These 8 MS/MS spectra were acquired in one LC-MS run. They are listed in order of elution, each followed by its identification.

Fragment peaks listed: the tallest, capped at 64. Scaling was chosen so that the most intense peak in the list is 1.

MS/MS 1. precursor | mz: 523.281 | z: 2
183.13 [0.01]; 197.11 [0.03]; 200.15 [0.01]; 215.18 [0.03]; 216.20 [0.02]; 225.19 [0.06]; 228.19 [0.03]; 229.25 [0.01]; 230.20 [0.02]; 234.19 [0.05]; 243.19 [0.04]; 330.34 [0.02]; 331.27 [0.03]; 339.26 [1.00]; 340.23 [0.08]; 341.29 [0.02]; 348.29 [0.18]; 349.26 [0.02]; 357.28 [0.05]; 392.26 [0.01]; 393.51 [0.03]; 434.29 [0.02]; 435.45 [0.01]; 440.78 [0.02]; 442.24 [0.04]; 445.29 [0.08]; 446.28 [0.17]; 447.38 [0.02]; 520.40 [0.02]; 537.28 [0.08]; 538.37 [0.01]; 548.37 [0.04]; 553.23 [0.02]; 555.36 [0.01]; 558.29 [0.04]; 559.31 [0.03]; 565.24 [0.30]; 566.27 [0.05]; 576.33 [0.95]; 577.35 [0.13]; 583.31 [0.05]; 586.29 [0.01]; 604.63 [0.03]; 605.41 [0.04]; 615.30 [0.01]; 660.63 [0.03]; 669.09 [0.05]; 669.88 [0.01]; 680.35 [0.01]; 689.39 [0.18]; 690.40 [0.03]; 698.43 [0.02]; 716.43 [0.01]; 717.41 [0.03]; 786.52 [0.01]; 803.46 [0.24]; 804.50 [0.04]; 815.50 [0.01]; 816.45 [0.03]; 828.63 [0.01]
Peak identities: 339.26 -> b3-H2O+; 576.33 -> y5+; 565.24 -> b5-H2O+; 803.46 -> y7+; 689.39 -> y6+; 348.29 -> y3+; 446.28 -> y4-NH3+; 577.35 -> y5+ M+1; 445.29 -> y4-H2O+; 225.19 -> b2-H2O+; 234.19 -> y2+; 357.28 -> b3+; 583.31 -> b5+; 243.19 -> b2+; 558.29 -> y5-H2O+; 804.50 -> y7+ M+1; 215.18 -> a2+; 690.40 -> y6+ M+1; 331.27 -> y3-NH3+; 447.38 -> y4-NH3+ M+1
Ranking:
* ELNLIDNSK | 99%
Chemical formula: C44H76N12O17; Share of listed intensity explained: 79%; Bond coverage: 6 of 8; Order not fixed by the main ion series: E1-L2, S8-K9

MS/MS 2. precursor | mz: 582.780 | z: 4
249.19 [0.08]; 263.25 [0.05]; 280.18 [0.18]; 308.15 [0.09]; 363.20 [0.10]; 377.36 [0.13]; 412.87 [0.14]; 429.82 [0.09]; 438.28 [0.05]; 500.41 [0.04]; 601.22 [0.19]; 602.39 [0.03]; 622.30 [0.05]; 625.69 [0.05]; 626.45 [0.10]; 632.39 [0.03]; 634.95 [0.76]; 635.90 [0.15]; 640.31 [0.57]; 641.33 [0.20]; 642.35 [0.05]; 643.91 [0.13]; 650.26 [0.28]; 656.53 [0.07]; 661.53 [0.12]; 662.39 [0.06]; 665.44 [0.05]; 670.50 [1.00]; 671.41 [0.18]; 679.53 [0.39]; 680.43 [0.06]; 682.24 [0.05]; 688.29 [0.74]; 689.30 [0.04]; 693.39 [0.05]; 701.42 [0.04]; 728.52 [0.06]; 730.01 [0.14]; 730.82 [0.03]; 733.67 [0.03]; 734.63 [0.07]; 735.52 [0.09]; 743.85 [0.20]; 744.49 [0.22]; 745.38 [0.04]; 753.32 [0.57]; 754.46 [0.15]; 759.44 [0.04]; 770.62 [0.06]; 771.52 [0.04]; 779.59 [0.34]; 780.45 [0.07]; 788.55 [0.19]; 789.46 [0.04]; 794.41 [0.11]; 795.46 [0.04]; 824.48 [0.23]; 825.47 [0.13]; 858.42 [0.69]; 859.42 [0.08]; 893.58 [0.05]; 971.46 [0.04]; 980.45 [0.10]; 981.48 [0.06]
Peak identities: 670.50 -> b11-H2O++; 688.29 -> y17+++; 753.32 -> y6+; 640.31 -> y5+; 679.53 -> b11++; 779.59 -> b13-H2O++; 650.26 -> y16+++; 824.48 -> y7+; 743.85 -> b12-H2O++; 641.33 -> y5+ M+1; 788.55 -> b13++; 601.22 -> y15+++ or a5+; 754.46 -> y6+ M+1; 412.87 -> y7++; 377.36 -> y6++; 825.47 -> y7+ M+1; 363.20 -> b3-H2O+; 622.30 -> y5-H2O+; 438.28 -> y3+; 971.46 -> y8+
Ranking:
* EHNFTREEQDAFAIDSYKK | 99%
Chemical formula: C102H150N28O35; Share of listed intensity explained: 55%; Bond coverage: 7 of 18; Order not fixed by the main ion series: E1-H2, F4-A11, D15-S16, Y17-K19

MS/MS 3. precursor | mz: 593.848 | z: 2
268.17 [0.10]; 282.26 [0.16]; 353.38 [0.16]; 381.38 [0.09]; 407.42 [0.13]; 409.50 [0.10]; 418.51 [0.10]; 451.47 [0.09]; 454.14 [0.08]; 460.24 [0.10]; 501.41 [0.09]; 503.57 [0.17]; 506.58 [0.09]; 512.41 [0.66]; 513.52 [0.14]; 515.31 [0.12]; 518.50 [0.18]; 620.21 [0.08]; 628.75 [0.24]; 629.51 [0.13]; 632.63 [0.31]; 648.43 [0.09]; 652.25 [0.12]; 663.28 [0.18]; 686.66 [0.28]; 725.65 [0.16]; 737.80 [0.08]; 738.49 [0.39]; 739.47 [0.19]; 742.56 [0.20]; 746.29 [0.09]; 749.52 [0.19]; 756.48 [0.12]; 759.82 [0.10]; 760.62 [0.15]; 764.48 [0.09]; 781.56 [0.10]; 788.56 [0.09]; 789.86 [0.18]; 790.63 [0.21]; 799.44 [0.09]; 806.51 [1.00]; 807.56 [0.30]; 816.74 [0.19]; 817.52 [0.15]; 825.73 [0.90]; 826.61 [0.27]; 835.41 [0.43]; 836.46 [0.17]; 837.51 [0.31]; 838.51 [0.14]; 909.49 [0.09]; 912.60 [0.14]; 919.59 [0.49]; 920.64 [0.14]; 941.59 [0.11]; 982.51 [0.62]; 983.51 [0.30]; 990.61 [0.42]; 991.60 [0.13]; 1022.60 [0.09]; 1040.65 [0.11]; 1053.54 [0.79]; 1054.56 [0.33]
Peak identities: 806.51 -> y7+; 919.59 -> y8+; 990.61 -> y9+; 807.56 -> y7+ M+1; 749.52 -> y6+; 353.38 -> a4+; 920.64 -> y8+ M+1; 912.60 -> b9+; 991.60 -> y9+ M+1; 1040.65 -> b10+; 268.17 -> b3+; 781.56 -> b8-H2O+; 381.38 -> b4+; 1022.60 -> b10-H2O+; 501.41 -> y4+; 648.43 -> y5+; 799.44 -> b8+
Ranking:
* VPALGTM(+15.99)LIQK | 99%
Chemical formula: C53H95N13O15S; Share of listed intensity explained: 27%; Bond coverage: 9 of 10; Order not fixed by the main ion series: V1-P2

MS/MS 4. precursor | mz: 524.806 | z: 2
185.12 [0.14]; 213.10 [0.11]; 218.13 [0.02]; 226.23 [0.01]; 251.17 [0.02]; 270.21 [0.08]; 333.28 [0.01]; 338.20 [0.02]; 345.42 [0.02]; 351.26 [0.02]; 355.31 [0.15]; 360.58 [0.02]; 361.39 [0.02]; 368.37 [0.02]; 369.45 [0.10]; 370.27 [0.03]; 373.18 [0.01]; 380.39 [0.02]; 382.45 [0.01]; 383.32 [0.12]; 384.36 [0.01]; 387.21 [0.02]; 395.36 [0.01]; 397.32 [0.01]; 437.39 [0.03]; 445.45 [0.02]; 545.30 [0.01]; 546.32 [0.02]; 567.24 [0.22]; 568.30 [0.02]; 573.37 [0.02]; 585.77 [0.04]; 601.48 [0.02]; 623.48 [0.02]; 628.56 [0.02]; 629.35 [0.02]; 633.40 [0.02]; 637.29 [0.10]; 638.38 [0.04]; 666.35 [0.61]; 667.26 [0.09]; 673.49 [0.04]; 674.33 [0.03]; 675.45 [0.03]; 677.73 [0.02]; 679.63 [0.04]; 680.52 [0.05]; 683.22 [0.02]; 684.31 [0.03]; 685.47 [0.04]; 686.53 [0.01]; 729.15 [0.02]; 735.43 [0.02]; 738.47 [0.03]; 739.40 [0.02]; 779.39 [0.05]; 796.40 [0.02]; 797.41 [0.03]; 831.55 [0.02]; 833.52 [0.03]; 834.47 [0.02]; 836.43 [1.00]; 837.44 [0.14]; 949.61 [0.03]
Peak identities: 836.43 -> y8+; 666.35 -> y6+; 567.24 -> y5+; 355.31 -> a4+; 837.44 -> y8+ M+1; 185.12 -> a2+; 383.32 -> b4+; 213.10 -> b2+; 667.26 -> y6+ M+1; 270.21 -> b3+; 779.39 -> y7+; 949.61 -> y9+; 831.55 -> b8+; 629.35 -> b6+; 568.30 -> y5+ M+1; 218.13 -> y2+; 384.36 -> b4+ M+1
Ranking:
* VIGIVFSDAK | 99%
Chemical formula: C49H81N11O14; Share of listed intensity explained: 70%; Bond coverage: 7 of 9; Order not fixed by the main ion series: S7-D8, A9-K10

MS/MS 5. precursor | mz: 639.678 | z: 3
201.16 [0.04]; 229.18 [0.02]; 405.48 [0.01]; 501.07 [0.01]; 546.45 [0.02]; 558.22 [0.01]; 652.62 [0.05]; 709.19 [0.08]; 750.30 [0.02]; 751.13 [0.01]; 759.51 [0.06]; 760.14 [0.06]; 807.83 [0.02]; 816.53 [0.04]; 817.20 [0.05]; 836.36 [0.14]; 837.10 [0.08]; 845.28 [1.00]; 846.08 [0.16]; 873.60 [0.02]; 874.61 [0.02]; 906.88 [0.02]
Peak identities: 845.28 -> y15++; 836.36 -> y15-H2O++ or y15-NH3++; 709.19 -> y12++; 759.51 -> y13++; 652.62 -> y11++; 816.53 -> y14++; 201.16 -> a2+; 546.45 -> y9++; 229.18 -> b2+
Ranking:
* DLGNTLVIVEHDHDVIK | 90%
Chemical formula: C84H137N23O28; Share of listed intensity explained: 74%; Bond coverage: 6 of 16; Order not fixed by the main ion series: D1-L2, V7-I8, V9-K17

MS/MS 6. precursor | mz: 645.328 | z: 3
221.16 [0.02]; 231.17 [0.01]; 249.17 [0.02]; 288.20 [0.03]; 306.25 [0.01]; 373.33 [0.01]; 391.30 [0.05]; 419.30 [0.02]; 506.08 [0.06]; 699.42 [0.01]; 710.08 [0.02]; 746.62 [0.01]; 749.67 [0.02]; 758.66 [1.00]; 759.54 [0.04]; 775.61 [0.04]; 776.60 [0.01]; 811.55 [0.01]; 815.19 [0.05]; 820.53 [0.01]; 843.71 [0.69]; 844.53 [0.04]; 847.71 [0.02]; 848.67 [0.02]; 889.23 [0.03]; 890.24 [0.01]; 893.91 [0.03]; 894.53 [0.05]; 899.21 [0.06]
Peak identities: 758.66 -> y13++; 843.71 -> y15++; 506.08 -> y13+++; 391.30 -> a4+; 815.19 -> y14++; 893.91 -> y16++; 288.20 -> b3-H2O+; 419.30 -> b4+; 249.17 -> b2+
Ranking:
* FTGLPYQEADLLSQSHK | 90%
Chemical formula: C87H132N22O28; Share of listed intensity explained: 81%; Bond coverage: 4 of 16; Order not fixed by the main ion series: P5-K17

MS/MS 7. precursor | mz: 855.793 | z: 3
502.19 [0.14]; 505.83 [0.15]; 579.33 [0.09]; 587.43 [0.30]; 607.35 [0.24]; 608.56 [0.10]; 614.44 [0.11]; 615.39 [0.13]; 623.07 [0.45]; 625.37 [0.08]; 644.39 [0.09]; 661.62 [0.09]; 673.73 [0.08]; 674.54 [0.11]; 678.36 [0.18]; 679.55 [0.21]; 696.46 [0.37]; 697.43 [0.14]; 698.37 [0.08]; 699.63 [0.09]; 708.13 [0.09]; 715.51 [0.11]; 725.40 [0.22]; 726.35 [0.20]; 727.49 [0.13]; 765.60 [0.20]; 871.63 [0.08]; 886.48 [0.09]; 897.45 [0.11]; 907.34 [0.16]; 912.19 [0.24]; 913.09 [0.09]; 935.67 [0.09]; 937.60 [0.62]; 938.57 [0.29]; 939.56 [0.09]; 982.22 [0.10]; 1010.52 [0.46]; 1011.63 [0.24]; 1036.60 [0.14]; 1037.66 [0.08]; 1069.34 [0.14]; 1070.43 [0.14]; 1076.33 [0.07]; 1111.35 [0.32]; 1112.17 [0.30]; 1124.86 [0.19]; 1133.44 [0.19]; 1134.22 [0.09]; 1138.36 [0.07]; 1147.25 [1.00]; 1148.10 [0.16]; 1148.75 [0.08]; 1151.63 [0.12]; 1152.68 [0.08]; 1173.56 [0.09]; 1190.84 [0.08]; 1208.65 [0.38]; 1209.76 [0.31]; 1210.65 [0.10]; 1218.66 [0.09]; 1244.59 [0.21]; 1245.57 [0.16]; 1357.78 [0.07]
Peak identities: 937.60 -> y9+; 1010.52 -> b9+; 623.07 -> b11++; 1208.65 -> y12+; 696.46 -> y6+; 1209.76 -> y12+ M+1; 587.43 -> b10++; 938.57 -> y9+ M+1; 912.19 -> y18++; 1011.63 -> b9+ M+1; 679.55 -> b12++ or y20+++; 1244.59 -> b11+; 765.60 -> b14++; 678.36 -> y6-H2O+; 1245.57 -> b11+ M+1; 505.83 -> b9++; 1069.34 -> y21++; 697.43 -> y6+ M+1; 1036.60 -> y10+; 1151.63 -> y11+; 897.45 -> b8+; 935.67 -> b18++; 1173.56 -> b10+; 708.13 -> b13++; 644.39 -> b5+; 661.62 -> y13++; 1152.68 -> y11+ M+1; 871.63 -> b16++; 1037.66 -> y10+ M+1; 1357.78 -> b12+
Ranking:
* HYQTNVPGIYAIGDVIAGPMLAHK | 90%
Chemical formula: C117H181N31O32S; Share of listed intensity explained: 54%; Bond coverage: 13 of 23; Order not fixed by the main ion series: H1-Q3, T4-N5, P7-G8, A17-G18, P19-K24

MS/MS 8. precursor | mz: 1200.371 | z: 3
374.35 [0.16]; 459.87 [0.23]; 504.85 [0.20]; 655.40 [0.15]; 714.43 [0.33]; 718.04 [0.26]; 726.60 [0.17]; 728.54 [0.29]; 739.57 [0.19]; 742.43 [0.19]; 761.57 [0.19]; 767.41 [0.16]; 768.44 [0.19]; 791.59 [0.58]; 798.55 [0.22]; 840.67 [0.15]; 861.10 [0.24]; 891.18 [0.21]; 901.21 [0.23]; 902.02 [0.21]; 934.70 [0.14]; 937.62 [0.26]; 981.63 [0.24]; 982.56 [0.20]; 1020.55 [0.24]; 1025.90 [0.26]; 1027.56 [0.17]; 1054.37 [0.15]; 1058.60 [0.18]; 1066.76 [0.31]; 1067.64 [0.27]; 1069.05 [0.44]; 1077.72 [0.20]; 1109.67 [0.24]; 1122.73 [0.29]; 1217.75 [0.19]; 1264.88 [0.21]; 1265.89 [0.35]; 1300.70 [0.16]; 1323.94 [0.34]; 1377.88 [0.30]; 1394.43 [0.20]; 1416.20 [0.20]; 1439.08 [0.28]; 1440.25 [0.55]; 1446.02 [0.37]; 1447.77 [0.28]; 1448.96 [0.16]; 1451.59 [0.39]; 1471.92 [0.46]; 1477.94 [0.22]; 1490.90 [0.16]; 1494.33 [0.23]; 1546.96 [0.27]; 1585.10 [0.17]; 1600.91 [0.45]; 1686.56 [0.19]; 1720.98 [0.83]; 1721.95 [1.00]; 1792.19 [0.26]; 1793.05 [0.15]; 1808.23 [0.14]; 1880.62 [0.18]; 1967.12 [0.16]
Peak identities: 1721.95 -> y15+ M+1; 1720.98 -> y15+; 1471.92 -> y27++; 1600.91 -> b30++; 1323.94 -> b25++; 1066.76 -> y9+; 1377.88 -> y12-H2O+; 1792.19 -> y16+; 861.10 -> y15++; 1494.33 -> b28++; 798.55 -> b15++; 1585.10 -> y29++; 840.67 -> y7+; 1793.05 -> y16+ M+1; 1808.23 -> b17+
Ranking:
* FGLIPEFIGRLPAIAVLAPLDEEALLDILVRPK | 90%
Chemical formula: C171H280N40O44; Share of listed intensity explained: 31%; Bond coverage: 10 of 32; Order not fixed by the main ion series: F1-I4, P5-E6, F7-A15, V16-L17, P19-A24, D27-I28, L29-V30, R31-K33

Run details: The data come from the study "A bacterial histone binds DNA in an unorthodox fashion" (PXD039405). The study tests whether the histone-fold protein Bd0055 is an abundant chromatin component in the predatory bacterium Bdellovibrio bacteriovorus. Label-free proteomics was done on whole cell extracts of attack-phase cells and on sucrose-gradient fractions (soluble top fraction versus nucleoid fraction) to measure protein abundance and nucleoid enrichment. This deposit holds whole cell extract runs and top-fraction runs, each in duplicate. Sample details: organism: Bdellovibrio bacteriovorus; material: cells; extract: sucrose gradient top fraction (soluble cytosolic proteins); method: LTQ Orbitrap Velos, CID, 120 min stepped gradient. Protein digestion was performed with trypsin. Precursor fragmentation: CID. Fragment m/z values are accurate only to about 0.5.